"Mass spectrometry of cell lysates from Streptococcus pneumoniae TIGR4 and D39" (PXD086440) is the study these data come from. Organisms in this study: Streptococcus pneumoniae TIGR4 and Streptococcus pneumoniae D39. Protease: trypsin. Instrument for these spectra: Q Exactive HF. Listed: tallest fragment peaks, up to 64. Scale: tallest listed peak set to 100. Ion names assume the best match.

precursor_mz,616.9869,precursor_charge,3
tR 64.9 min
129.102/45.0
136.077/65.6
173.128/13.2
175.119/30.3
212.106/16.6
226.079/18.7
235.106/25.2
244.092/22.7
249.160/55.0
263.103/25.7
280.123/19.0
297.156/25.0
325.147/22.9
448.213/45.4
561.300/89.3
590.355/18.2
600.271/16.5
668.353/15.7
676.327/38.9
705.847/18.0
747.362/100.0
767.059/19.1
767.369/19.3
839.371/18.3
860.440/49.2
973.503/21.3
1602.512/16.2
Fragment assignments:
m/z 175.119: y1 +R
m/z 448.213: y4 +GSE
m/z 561.300: y5 +L
m/z 676.327: y6 +D
m/z 747.362: y7 +A
m/z 860.440: y8 +I
m/z 249.160: a2
m/z 136.077: immonium Y
Proposed peptide: IYDNKNQLIADLGSER [90%]
Calculated mass: 1847.9377 Da; Precursor mass error: +0.6 ppm; Share of listed intensity explained: 54%; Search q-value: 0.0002; Source protein: Penicillin-binding protein 1A (ponA, Q04707); Protein positions: 55-70; Taxon: Streptococcus pneumoniae; Measured neutral mass: 1847.939 Da